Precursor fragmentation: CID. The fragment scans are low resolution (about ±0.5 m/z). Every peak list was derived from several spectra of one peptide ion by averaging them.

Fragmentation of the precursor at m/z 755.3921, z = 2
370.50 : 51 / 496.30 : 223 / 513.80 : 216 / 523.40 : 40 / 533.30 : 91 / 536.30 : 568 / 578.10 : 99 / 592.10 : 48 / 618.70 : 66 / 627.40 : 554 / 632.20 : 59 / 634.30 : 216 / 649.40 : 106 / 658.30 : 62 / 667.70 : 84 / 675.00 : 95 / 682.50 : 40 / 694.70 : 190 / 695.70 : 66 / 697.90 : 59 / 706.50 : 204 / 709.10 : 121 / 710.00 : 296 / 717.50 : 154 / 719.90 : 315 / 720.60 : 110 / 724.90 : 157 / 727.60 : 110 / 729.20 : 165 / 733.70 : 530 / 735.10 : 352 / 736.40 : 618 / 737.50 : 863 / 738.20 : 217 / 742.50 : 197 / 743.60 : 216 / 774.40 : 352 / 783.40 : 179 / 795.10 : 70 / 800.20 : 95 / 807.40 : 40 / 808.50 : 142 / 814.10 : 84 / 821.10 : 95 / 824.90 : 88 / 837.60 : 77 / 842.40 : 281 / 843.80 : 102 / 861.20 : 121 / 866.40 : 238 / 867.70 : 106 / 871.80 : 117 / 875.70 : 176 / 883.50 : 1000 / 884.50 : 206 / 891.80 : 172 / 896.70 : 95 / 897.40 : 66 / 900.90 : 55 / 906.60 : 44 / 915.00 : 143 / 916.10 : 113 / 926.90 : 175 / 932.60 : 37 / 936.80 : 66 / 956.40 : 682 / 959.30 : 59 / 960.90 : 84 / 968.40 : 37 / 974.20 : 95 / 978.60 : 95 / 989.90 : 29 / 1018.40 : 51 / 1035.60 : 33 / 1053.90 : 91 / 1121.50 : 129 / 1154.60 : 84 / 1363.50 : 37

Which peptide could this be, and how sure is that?
C[Pyro-carbamidomethyl]VITGIFSIFQNK (99%)

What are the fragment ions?
496.30 → b5-H2O
536.30 → y4
578.10 → y10 2+
627.40 → b6
634.30 → y11 2+
649.40 → y5
736.40 → y6
774.40 → b7
883.50 → y7
884.50 → y7 M+1
978.60 → y8-H2O
1035.60 → y9-H2O
1121.50 → b10
1154.60 → y10

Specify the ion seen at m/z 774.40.
m/z 774.40, ion b7, the first 7 residues (CVITGIF), charge 1+.